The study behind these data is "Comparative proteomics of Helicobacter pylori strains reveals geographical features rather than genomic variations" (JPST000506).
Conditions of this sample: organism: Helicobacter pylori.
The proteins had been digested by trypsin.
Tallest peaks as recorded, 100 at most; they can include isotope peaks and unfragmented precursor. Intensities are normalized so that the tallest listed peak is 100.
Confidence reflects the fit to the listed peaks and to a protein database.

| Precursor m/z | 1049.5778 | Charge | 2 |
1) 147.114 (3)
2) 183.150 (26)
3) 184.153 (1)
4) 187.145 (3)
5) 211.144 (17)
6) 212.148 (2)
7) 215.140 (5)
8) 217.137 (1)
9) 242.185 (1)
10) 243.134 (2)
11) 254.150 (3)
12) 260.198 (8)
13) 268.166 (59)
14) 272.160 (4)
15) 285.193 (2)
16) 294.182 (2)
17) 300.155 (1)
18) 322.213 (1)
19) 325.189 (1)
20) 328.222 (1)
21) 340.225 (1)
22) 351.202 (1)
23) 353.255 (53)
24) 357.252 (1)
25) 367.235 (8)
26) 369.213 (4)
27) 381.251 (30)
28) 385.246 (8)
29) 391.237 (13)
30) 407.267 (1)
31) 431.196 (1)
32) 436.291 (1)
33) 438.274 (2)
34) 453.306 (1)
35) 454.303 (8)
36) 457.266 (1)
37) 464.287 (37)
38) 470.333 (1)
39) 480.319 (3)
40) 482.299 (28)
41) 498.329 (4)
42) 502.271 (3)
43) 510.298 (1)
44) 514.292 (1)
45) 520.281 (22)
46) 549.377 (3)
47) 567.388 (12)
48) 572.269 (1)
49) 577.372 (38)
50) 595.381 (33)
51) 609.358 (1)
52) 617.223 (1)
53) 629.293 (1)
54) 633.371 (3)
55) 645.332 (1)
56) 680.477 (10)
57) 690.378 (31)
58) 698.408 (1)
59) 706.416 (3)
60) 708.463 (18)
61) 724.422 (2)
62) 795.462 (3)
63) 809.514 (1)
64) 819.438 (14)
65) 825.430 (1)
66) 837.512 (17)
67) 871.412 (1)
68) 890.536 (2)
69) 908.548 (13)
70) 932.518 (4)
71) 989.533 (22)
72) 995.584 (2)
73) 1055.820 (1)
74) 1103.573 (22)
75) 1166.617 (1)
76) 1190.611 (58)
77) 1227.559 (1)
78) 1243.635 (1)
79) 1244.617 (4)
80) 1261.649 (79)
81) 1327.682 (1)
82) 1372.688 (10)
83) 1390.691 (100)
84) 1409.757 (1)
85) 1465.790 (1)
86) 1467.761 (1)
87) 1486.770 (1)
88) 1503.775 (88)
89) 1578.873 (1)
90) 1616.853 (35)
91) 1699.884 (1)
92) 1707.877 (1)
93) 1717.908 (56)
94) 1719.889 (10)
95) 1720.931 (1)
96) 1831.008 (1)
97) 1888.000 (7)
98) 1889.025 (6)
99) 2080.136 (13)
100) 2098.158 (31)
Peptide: PLGITLLEASNGLEGLEMLK (near certain)
Elemental formula: C93H160N22O30S; Monoisotopic mass: 2097.1391 Da; Bonds covered: 18 of 19; Precursor neutral mass: 2097.141 Da; Residues the ladder does not order: P1-L2
Annotated peaks: 147.114 is y(1), 183.150 is a(2), 184.153 is a(2) iso1, 187.145 is int IT-CO, 211.144 is b(2), 212.148 is b(2) iso1, 215.140 is int IT, 242.185 is y(2)-H2O, 243.134 is int LE, 254.150 is int GIT-H2O, 260.198 is y(2), 268.166 is b(3), 272.160 is int GIT, 300.155 is int GLE, 328.222 is int ITL, 353.255 is a(4), 381.251 is b(4), 385.246 is int LGIT, 391.237 is y(3), 431.196 is int GLEM, 454.303 is a(5), 457.266 is int TLLE, 464.287 is b(5)-H2O, 482.299 is b(5), 502.271 is y(4)-H2O, 520.281 is y(4), 567.388 is a(6), 577.372 is b(6)-H2O, 595.381 is b(6), 633.371 is y(5), 680.477 is a(7), 690.378 is y(6), 708.463 is b(7), 809.514 is a(8), 819.438 is y(7), 837.512 is b(8), 890.536 is b(9)-H2O, 908.548 is b(9), 932.518 is y(8), 989.533 is y(9), 995.584 is b(10), 1103.573 is y(10), 1190.611 is y(11), 1243.635 is y(12)-H2O, 1244.617 is y(12)-NH3, 1261.649 is y(12), 1372.688 is y(13)-H2O, 1390.691 is y(13), 1465.790 is b(15), 1486.770 is y(14)-NH3, 1503.775 is y(14), 1578.873 is b(16), 1616.853 is y(15), 1699.884 is y(16)-H2O, 1717.908 is y(16), 1831.008 is y(17), 1888.000 is y(18), 2098.158 is precursor